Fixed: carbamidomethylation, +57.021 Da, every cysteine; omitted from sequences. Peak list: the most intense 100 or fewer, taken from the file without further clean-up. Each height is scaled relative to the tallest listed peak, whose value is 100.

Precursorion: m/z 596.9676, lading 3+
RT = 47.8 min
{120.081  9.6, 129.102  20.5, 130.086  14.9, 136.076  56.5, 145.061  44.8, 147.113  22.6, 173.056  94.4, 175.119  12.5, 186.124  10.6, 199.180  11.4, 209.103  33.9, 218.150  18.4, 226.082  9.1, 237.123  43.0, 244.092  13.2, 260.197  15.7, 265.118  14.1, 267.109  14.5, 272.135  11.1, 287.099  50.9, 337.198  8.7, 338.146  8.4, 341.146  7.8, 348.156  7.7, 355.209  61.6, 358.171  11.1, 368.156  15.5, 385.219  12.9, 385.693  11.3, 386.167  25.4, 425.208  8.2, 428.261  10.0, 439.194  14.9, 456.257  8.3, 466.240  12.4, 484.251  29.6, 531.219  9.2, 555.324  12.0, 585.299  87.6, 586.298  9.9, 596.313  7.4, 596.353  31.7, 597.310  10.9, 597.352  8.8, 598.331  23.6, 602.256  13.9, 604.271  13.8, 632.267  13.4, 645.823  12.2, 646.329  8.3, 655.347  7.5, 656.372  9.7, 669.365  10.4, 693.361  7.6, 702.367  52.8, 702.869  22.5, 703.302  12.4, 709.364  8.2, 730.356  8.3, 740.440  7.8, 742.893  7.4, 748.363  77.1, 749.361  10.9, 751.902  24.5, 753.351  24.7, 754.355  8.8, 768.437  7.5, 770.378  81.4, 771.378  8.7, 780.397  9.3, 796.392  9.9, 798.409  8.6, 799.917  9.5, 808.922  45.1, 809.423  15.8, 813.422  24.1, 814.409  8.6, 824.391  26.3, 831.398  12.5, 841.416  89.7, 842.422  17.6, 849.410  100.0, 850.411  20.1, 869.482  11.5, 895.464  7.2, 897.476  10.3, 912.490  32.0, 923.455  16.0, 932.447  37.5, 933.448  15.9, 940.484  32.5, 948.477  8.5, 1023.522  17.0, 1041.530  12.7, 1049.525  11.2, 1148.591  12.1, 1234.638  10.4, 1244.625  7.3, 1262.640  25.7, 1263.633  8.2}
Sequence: (carb)-ENVIRDAVTYTEHAK
Confidence: 99%
Runners-up: none close
Calculated monoisotopic mass: 1787.8802 Da | Mass error: +0.4 ppm | Intensity explained: 77% | Bond coverage: 14 of 14
Interpreted peaks: 849.41 y7, 173.06 b1, 841.42 b7, 585.30 y5, 770.38 b6, 748.36 y6, 355.21 y3, 136.08 imm Y, 702.37 y12++, 287.10 b2, 808.92 y14++, 145.06 a1, 237.12 int(TY-CO), 209.10 int(HA), 940.48 b8, 912.49 a8, 484.25 y4, 824.39 b7-NH3, 386.17 b3, 753.35 b6-NH3, 751.90 y13++, 813.42 a7, 147.11 y1, 702.87 y12++ isotope, 129.10 y1-H2O, 850.41 y7 isotope, 218.15 y2, 842.42 b7 isotope, 1023.52 b9-H2O, 923.46 b8-NH3, 809.42 y14++ isotope, 368.16 b3-H2O, 130.09 y1-NH3, 439.19 int(TEHA), 267.11 int(EH), 265.12 int(TY), 385.22 int(IRD), 1041.53 b9, 831.40 y7-H2O, 466.24 y4-H2O, 645.82 y11++, 385.69 b6++, 358.17 a3, 272.14 int(RD), 749.36 y6 isotope, 586.30 y5 isotope, 799.92 y14-H2O++, 531.22 int(YTEH), 754.36 b6-NH3 isotope, 771.38 b6 isotope, 337.20 y3-H2O, 948.48 y8, 338.15 int(EHA), 456.26 int(IRDA), 730.36 y6-H2O, 646.33 y11++ isotope, 425.21 y7++, 693.36 y12-H2O++, 655.35 b5, 742.89 y13-H2O++

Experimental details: The sample is from Homo sapiens. Experimental condition: clinical group: histologically normal; time: adult; material: natural killer cells; extract: basic reversed-phase peptide fractionation; method: basic reversed-phase fractionation, LTQ Orbitrap Elite; fraction: 27. Precursors were fragmented using HCD.